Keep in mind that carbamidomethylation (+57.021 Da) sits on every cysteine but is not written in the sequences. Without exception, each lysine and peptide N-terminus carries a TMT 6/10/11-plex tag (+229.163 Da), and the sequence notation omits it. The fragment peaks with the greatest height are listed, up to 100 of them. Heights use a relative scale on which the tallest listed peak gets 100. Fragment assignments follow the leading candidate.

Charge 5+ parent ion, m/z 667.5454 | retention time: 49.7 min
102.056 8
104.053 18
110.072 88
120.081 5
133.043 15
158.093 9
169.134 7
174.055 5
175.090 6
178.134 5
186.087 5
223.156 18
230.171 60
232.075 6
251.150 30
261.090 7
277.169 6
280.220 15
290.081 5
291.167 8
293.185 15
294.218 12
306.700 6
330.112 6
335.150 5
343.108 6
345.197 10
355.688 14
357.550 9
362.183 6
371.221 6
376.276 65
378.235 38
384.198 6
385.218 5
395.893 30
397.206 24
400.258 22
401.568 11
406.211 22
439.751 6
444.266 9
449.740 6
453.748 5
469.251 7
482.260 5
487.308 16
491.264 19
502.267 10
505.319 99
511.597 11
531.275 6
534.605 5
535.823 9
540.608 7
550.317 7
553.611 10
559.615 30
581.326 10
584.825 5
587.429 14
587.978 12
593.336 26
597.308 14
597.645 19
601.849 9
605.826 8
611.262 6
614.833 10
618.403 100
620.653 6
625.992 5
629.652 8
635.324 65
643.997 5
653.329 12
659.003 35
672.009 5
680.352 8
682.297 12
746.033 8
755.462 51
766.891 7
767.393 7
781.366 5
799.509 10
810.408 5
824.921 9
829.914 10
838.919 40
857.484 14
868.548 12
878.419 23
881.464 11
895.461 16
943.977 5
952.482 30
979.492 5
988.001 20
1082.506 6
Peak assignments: y1 376.276 | y2 505.319 | y3 618.403 | y4 755.462 | y4++ 378.235 | y5 868.548 | y8++ 614.833 | y9++ 680.352 | b1 587.429 | b1++ 294.218 | b3 799.509 | b3++ 400.258 | b5++ 535.823 | b5+++ 357.550 | b6++ 593.336 | b6+++ 395.893 | b8++ 766.891 | b8+++ 511.597 | b9++ 810.408 | b9+++ 540.608 | b10++ 838.919 | b10+++ 559.615 | b11++ 895.461 | b11+++ 597.308 | b12++ 952.482 | b12+++ 635.324 | b13++ 988.001 | b13+++ 659.003 | y2-H2O 487.308 | y8-H2O++ 605.826 | b6-NH3++ 584.825 | b10-H2O++ 829.914 | b12-NH3++ 943.977 | b13-NH3++ 979.492 | internal NA-CO 158.093 | internal NA 186.087 | internal LH-CO 223.156 | internal CA 232.075 | internal LH 251.150 | internal ME 261.090 | internal EC 290.081 | imm. E 102.056 | imm. M 104.053 | imm. H 110.072 | imm. C(cam) 133.043 | intact tag 230.171 | b11+++ iso1 597.645 | b8++ iso1 767.393
Assignment: KPDRDDW[+31.9898]ESGLNAMECALHLEK
Confidence: high
Modified residues: dioxidation on W7
Chemical formula: C134[13C]12H232N35[15N]3O46S2
Calculated mass: 3332.6738 Da
Precursor mass error: +5.0 ppm
Backbone bonds with an ion: 16 of 21
Source protein: Ferritin heavy chain (Fth1, P09528)
Location: 88-109
Protein's organism: Mus musculus
Precursor neutral mass: 3332.691 Da

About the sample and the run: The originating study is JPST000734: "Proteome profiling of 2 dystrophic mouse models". The sample was sourced from Mus musculus. Sample details: strain: C57BL/6 background; material: tibialis anterior muscle; health: mixed: healthy and Duchenne muscular dystrophy models; time: 80 weeks of age; multiplexed genotypes: wild type, mdx, mdx52 (3 mice each); fraction: IEF fraction 57. Peptides were produced with trypsin as the protease. MS2 spectra: HCD, acquired on Q Exactive.